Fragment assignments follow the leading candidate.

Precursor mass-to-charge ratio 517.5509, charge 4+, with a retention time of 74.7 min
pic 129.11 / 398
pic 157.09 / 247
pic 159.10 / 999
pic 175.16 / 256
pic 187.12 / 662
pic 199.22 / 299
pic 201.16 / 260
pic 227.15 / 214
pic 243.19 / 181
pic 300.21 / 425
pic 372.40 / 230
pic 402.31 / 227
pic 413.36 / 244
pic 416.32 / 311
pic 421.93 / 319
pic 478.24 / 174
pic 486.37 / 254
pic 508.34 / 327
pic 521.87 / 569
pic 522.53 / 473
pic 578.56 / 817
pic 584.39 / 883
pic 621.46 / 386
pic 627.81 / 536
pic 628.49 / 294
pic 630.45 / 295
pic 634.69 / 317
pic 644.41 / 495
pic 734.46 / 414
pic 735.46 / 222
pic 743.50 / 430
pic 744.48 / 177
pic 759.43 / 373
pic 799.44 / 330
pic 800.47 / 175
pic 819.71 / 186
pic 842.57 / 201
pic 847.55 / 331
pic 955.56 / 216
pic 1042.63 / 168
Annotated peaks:
  175.16 y1
  402.31 y3
  644.41 y5
  743.50 y6
  372.40 y6²⁺
  842.57 y7
  421.93 y7²⁺
  486.37 y8²⁺
  1042.63 y9
  521.87 y9²⁺
  578.56 y10²⁺
  634.69 y11²⁺
  627.81 y16³⁺
  187.12 b2
  300.21 b3
  799.44 b7
  157.09 y1-H2O
  159.10 a2
  744.48 y6+i
  800.47 b7+i
Peptide matches:
  DAIEEKIIIAEVVNKINR (confidence 0.99)
Modifications: none | Error: +0.5 ppm | Cleavages seen: 11 of 17 | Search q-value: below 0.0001 | Source protein: Unconventional myosin-Ib (Myo1b, P46735) | Protein's organism: Mus musculus | Observed mass: 2066.174 Da | Order not shown by the fragments: D1-A2, E4-I7, N14-K15, I16-N17

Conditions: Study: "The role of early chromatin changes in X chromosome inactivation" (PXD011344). Material from Mus musculus was analysed. Experimental condition: strain: TX1072 female embryonic stem cell line or derived clone; material: embryonic stem cell nuclear extract; extract: anti-FLAG immunoprecipitation, on-bead digest. Proteins were digested with trypsin. Acquisition: HCD on Orbitrap Fusion. MS2 resolution: low (0.5 m/z tolerance).